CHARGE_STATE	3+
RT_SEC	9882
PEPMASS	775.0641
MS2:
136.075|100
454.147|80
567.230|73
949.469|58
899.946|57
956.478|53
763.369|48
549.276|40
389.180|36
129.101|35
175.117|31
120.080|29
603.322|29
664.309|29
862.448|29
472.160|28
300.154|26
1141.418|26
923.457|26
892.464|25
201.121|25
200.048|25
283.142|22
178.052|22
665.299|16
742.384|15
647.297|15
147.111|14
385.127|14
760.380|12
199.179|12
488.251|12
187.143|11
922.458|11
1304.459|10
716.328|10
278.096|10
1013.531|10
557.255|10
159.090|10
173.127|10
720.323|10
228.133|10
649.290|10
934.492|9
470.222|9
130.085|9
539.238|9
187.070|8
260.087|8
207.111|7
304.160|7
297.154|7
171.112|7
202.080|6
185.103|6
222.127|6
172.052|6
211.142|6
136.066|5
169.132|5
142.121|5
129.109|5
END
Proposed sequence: LTGM[Oxidation]AFRVPTANVSVVDLTC[Carbamidomethyl]R
Confidence: highly likely, 90%
Mods: oxidation on M4 and carbamidomethylation on C20 | Elemental formula: C99H167N29O31S2 | Calculated monoisotopic mass: 2322.1824 Da | Mass error: -5.1 ppm | Backbone bonds with an ion: 6 of 20 | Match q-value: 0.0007 | Source protein: Glyceraldehyde-3-phosphate dehydrogenase (GAPDH, P04406) | Protein positions: 228-248 | Organism: Homo sapiens | Residues whose order the peaks leave open: L1-V8, P9-V13, S14-V15, L18-C20
Fragment matches:
175.117 y(1) +R
549.276 y(4) +LTC[Carbamidomethyl]
664.309 y(5) +D
763.369 y(6) +V
949.469 y(8) +SV
892.464 b(8)
187.143 a(2)
120.080 F immonium

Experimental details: Organisms in this study: Homo sapiens and Mus musculus. Experimental condition: material: iPSC-derived cardiomyocytes; time: day 115 of differentiation; extract: mitochondria-enriched protein extract. Enzyme used for proteolysis: trypsin. Analysis was carried out on Q Exactive.